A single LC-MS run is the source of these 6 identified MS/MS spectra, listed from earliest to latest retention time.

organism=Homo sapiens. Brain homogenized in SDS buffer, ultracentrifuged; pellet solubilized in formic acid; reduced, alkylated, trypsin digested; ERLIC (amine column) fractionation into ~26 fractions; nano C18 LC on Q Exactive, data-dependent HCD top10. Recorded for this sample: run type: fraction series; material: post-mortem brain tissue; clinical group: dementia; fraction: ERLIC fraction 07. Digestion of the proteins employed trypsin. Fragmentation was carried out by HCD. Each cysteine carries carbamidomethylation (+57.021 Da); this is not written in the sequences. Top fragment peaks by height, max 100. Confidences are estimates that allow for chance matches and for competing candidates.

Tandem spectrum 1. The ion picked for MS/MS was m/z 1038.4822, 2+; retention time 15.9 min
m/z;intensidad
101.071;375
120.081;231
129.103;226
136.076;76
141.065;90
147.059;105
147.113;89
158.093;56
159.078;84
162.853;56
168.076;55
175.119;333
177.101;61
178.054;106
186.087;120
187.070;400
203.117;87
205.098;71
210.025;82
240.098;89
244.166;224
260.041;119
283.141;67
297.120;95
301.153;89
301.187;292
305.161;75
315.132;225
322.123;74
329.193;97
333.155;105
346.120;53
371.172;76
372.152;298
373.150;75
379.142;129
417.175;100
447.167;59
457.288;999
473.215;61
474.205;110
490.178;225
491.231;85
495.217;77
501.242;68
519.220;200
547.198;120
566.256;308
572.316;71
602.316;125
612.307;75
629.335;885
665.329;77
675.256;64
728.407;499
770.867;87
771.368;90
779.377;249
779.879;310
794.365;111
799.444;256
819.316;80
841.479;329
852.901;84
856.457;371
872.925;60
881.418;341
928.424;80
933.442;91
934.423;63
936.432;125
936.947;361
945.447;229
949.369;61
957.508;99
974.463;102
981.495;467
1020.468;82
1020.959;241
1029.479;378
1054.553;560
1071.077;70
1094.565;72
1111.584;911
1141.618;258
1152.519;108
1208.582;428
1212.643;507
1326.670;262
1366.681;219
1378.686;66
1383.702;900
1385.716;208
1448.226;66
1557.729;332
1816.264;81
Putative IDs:
1) (+43.01)-GEQGFMGNTGPTGAVGDRGPK 99%
Monoisotopic mass: 2074.9491 Da; Error: +0.4 ppm; Order not fixed by the main ion series: G1-M6
Assigned peaks: 101.071 Q immonium | 120.081 F immonium | 129.103 y1-H2O | 141.065 int TG-H2O | 147.113 y1 | 158.093 int QG-CO | 159.078 int TG | 177.101 int GF-CO | 186.087 int QG | 205.098 int GF | 244.166 y2 | 297.120 int EQG-H2O | 301.187 y3 | 315.132 int EQG | 333.155 int QGF | 457.288 y4 | 572.316 y5 | 612.307 y6-NH3 | 629.335 y6 | 675.256 b6-H2O | 728.407 y7 | 799.444 y8 | 856.457 y9 | 957.508 y10 | 1029.479 parent-H2O++ | 1054.553 y11 | 1094.565 y12-NH3 | 1111.584 y12 | 1212.643 y13 | 1326.670 y14 | 1366.681 y15-NH3 | 1383.702 y15

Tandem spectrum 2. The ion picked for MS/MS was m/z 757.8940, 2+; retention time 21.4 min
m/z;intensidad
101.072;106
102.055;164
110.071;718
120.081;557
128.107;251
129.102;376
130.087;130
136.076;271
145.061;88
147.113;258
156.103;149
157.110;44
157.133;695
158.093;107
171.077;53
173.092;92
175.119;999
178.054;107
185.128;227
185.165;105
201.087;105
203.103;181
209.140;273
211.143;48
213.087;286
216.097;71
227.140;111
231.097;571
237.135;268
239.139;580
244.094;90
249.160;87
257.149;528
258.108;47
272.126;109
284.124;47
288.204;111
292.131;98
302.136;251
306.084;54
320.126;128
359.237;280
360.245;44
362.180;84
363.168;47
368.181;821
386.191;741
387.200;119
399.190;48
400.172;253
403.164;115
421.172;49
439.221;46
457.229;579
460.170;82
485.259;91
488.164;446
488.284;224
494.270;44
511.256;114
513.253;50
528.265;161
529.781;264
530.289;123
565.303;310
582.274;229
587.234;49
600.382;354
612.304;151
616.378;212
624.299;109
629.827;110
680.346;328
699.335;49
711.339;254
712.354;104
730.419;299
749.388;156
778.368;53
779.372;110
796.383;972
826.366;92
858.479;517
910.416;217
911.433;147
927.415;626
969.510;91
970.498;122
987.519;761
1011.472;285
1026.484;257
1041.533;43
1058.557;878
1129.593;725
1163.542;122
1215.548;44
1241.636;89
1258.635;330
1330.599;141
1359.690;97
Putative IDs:
1) (+42.01)-LTEAAEQNKEAIR 99%
Monoisotopic mass: 1513.7736 Da; Error: -0.1 ppm; Order not fixed by the main ion series: none
Assigned peaks: 101.072 Q immonium | 102.055 E immonium | 128.107 a1 | 156.103 b1 | 157.110 y1-H2O | 157.133 int AI-CO | 158.093 y1-NH3 | 173.092 int EA-CO | 175.119 y1 | 185.128 int AI | 201.087 int EA | 203.103 int TE-CO | 213.087 int TE-H2O | 231.097 int TE | 239.139 b2-H2O | 257.149 b2 | 258.108 int EQ | 272.126 int EAA | 284.124 int TEA-H2O | 288.204 y2 | 302.136 int TEA | 359.237 y3 | 368.181 b3-H2O | 386.191 b3 | 439.221 b4-H2O | 457.229 b4 | 485.259 y8-H2O++ | 488.284 y4 | 494.270 y8++ | 528.265 b5 | 529.781 y9++ | 565.303 y10++ | 616.378 y5 | 629.827 y11++ | 680.346 y12++ | 730.419 y6 | 749.388 parent-NH3++ | 858.479 y7 | 969.510 y8-H2O | 970.498 y8-NH3 | 987.519 y8 | 1041.533 y9-NH3 | 1058.557 y9 | 1129.593 y10 | 1258.635 y11 | 1359.690 y12

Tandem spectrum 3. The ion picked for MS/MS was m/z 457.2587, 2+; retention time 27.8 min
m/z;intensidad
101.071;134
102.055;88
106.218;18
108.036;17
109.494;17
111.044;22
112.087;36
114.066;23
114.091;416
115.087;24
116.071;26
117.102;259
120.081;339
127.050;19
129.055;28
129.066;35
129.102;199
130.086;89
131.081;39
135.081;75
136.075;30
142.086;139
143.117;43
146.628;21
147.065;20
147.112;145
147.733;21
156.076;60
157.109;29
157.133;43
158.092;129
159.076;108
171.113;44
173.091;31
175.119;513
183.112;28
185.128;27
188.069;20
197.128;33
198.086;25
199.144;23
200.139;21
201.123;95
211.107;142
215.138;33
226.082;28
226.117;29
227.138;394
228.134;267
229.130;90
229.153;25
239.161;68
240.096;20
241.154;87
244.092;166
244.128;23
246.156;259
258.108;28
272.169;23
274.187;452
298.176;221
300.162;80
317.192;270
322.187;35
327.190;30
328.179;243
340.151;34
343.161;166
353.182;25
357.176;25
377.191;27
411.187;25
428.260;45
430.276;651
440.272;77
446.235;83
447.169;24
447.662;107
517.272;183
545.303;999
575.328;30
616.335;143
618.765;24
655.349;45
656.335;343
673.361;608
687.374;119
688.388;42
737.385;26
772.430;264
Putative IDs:
1) (+42.01)-VVQDLAAR 99%
Monoisotopic mass: 912.5029 Da; Error: -0.0 ppm; Order not fixed by the main ion series: none
Assigned peaks: 101.071 Q immonium | 112.087 R-NH3 immonium | 114.091 a1 | 142.086 b1 | 157.109 y1-H2O | 157.133 int LA-CO | 158.092 y1-NH3 | 175.119 y1 | 185.128 int LA | 200.139 int VQ-CO | 228.134 int VQ | 229.130 y2-NH3 | 241.154 b2 | 244.092 int QD | 246.156 y2 | 300.162 y3-NH3 | 317.192 y3 | 328.179 y6-H2O++ | 343.161 int VQD | 357.176 int QDL | 430.276 y4 | 545.303 y5 | 655.349 y6-H2O | 656.335 y6-NH3 | 673.361 y6 | 772.430 y7

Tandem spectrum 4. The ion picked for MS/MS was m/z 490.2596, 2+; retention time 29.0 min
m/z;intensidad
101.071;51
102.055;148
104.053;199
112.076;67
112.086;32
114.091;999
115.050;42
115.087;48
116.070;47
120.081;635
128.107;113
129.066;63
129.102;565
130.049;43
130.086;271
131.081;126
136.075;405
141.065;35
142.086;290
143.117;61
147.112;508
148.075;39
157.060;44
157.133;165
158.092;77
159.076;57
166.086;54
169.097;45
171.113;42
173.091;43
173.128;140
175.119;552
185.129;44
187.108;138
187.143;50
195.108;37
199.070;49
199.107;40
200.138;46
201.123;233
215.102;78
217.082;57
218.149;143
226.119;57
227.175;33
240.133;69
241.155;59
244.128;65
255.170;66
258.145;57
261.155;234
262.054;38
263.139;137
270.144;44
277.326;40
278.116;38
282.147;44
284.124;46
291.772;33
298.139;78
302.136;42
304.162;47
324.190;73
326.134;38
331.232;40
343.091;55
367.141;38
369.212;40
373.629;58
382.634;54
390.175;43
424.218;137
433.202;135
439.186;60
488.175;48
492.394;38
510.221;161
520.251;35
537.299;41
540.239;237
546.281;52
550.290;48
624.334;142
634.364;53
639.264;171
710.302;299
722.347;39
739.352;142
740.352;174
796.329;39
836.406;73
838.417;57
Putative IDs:
1) (+42.01)-VVDSLYNK 99%
Monoisotopic mass: 978.5022 Da; Error: +2.5 ppm; Order not fixed by the main ion series: none
Assigned peaks: 114.091 a1 | 129.102 y1-H2O | 130.086 y1-NH3 | 136.075 Y immonium | 142.086 b1 | 147.112 y1 | 241.155 b2 | 244.128 y2-NH3 | 261.155 y2 | 284.124 int VDS-H2O | 302.136 int VDS | 424.218 y3 | 537.299 y4 | 624.334 y5

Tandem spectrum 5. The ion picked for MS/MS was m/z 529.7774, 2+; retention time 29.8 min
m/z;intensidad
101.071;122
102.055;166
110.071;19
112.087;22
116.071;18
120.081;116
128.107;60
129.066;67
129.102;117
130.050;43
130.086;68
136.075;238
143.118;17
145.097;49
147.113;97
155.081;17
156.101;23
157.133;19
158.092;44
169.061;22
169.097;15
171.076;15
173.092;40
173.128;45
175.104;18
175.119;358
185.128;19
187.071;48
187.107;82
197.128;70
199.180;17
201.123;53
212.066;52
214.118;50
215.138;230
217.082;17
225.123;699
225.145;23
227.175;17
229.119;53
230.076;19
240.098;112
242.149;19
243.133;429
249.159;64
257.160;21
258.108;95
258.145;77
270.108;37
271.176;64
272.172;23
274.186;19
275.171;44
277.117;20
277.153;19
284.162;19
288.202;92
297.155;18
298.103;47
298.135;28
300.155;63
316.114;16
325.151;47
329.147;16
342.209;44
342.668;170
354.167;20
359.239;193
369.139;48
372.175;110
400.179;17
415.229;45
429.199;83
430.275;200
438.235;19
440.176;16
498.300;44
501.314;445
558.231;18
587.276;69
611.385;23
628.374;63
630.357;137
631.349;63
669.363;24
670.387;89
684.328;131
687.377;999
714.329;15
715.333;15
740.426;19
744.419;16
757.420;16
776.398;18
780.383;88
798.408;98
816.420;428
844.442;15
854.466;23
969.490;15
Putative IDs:
1) (+42.01)-SLEGEAAALR 99%
Monoisotopic mass: 1057.5404 Da; Error: -0.1 ppm; Order not fixed by the main ion series: none
Assigned peaks: 102.055 a1 | 112.087 R-NH3 immonium | 130.050 b1 | 157.133 int AL-CO | 158.092 y1-NH3 | 169.061 int EG-H2O | 175.119 y1 | 185.128 int AL | 187.071 int EG | 214.118 int AAA | 215.138 a2 | 225.123 b2-H2O | 240.098 int GEA-H2O | 243.133 b2 | 258.108 int GEA | 271.176 y2-NH3 | 288.202 y2 | 298.103 int EGE-H2O | 300.155 int LEG | 316.114 int EGE | 329.147 int GEAA | 342.209 y3-NH3 | 354.167 b3-H2O | 359.239 y3 | 372.175 b3 | 429.199 b4 | 430.275 y4 | 501.314 y5 | 630.357 y6 | 669.363 y7-H2O | 687.377 y7 | 798.408 y8-H2O | 816.420 y8

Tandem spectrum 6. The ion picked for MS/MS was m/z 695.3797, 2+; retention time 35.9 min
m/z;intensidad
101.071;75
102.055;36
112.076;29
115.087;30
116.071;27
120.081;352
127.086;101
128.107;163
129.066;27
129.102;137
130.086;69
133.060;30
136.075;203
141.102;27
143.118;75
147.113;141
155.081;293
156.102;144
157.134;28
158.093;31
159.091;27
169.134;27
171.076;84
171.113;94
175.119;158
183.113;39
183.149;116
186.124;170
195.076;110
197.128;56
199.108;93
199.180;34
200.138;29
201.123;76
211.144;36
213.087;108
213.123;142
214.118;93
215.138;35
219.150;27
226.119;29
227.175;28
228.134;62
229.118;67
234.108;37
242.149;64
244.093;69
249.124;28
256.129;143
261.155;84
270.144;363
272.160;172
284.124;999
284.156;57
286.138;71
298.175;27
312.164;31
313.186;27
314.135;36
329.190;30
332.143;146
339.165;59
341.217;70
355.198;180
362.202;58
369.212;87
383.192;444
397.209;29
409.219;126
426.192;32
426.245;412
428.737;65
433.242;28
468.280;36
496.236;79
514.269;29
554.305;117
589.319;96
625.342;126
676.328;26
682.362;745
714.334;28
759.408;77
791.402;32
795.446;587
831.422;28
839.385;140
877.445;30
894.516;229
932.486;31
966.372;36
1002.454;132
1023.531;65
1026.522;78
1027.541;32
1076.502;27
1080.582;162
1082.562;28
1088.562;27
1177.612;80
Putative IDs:
1) (+42.01)-GLPGEVLGAQPGPR 99%
Monoisotopic mass: 1388.7412 Da; Error: +2.6 ppm; Order not fixed by the main ion series: G1-L2, G4-E5, G12-P13
Assigned peaks: 101.071 Q immonium | 102.055 E immonium | 158.093 y1-NH3 | 175.119 y1 | 213.123 b2 | 242.149 int LGA | 284.124 int PGE | 286.138 int GEV | 312.164 y3-NH3 | 329.190 y3 | 341.217 int VLGA | 383.192 int PGEV | 397.209 int LPGE | 409.219 y4-NH3 | 426.245 y4 | 496.236 b5 | 554.305 y5 | 589.319 y12++ | 625.342 y6 | 682.362 y7 | 795.446 y8 | 894.516 y9 | 1080.582 y11 | 1177.612 y12